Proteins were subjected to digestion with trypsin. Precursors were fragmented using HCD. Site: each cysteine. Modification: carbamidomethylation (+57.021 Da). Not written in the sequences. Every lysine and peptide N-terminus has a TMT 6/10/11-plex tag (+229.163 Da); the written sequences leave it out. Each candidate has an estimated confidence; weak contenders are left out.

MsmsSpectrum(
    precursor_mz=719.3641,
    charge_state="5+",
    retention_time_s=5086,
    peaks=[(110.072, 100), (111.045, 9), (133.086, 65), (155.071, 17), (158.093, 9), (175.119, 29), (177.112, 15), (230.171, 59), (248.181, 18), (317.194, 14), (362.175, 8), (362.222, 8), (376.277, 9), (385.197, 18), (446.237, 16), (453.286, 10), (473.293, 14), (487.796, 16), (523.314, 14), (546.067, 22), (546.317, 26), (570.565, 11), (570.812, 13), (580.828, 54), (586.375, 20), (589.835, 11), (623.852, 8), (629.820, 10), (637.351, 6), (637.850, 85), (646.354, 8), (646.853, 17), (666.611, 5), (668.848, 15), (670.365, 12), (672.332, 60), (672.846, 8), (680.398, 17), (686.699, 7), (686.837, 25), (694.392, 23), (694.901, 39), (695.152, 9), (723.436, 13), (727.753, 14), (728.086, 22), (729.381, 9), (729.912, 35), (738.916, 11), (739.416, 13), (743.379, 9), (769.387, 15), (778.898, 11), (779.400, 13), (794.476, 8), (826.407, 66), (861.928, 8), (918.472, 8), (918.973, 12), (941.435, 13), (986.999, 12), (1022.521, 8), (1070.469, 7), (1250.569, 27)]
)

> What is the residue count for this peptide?
26 residues long.

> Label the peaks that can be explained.
175.12 (y1 +R), 317.19 (y3 +AA), 446.24 (y4 +E), 672.33 (y6 +PE), 769.39 (y7 +P), 385.20 (y7++), 826.41 (y8 +G), 941.44 (y9 +D), 1070.47 (y10 +E), 453.29 (b4++), 629.82 (b7++ +S(+79.97)AD), 686.84 (b8++ +N), 743.38 (b9++ +I), 778.90 (b10++ +A), 158.09 (y1-NH3), 1250.57 (y12-CH4SO), 487.80 (b5-H3PO4++), 523.31 (b6-H3PO4++), 580.83 (b7-H3PO4++), 637.85 (b8-H3PO4++), 694.39 (b9-H3PO4++), 729.91 (b10-H3PO4++), 473.29 (internal-KD), 586.38 (internal-LKD), 723.44 (internal-HLKD), 110.07 (immonium H), 230.17 (tag ion), 779.40 (b10++ iso1)

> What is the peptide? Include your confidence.
NKFGS(+79.97)ADNIAHLKDPM(+15.99)EDGPPEEAAR (confident, 99%)

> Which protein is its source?
Transmembrane and coiled-coil domains protein 2 (Tmcc2, Q80W04), residues 431 to 456.

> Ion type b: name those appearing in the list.
b4, b7, b8, b9 and b10.